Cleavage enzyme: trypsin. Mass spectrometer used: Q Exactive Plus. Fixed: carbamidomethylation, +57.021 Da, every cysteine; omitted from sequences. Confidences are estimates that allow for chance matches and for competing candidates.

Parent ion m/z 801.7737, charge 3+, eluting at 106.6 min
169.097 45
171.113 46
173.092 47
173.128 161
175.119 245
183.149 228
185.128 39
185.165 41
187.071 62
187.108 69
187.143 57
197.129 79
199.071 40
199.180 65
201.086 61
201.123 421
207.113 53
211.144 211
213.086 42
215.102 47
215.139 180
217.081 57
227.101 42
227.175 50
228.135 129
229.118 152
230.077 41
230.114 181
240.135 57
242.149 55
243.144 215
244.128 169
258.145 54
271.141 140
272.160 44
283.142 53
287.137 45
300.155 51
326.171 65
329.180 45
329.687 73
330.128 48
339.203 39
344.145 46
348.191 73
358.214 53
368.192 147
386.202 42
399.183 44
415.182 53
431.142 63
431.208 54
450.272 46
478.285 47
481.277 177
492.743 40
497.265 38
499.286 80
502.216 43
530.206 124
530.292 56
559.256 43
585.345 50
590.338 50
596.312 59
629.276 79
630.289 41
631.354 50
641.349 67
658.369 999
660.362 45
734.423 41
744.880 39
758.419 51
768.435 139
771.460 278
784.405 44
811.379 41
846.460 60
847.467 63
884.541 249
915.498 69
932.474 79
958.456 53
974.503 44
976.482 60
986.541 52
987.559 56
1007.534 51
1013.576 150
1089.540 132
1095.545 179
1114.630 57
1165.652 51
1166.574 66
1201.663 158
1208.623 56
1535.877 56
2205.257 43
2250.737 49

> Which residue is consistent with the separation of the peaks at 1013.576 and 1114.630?
The difference is 101.054, which corresponds to threonine (T), residue mass 101.048.

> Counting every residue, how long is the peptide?
It has 21 residues.

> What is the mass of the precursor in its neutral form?
Using (m/z − 1.00728) × 3, the mass is 2402.299 Da.

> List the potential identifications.
#1 VDDAEVISFLLSTEIIPLCLR (fairly high, 90%)

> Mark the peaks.
175.119 [y1]; 187.108 [a2]; 215.102 [b2]; 300.155 [int. AEV]; 329.687 [y5^2+]; 330.128 [b3]; 348.191 [int. ISF]; 415.182 [int. DAEV]; 431.142 [int. DDAE]; 431.208 [y3-NH3]; 502.216 [a5]; 530.206 [b5]; 629.276 [b6]; 641.349 [y5-NH3]; 658.369 [y5]; 771.460 [y6]; 811.379 [b8-H2O]; 884.541 [y7]; 958.456 [b9-H2O]; 1013.576 [y8]; 1089.540 [b10]; 1114.630 [y9]; 1201.663 [y10]

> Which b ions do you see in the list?
b2, b3, b5, b6 and b10.

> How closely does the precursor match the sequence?
From the calculated m/z, 801.7662, an error of +9.4 ppm follows.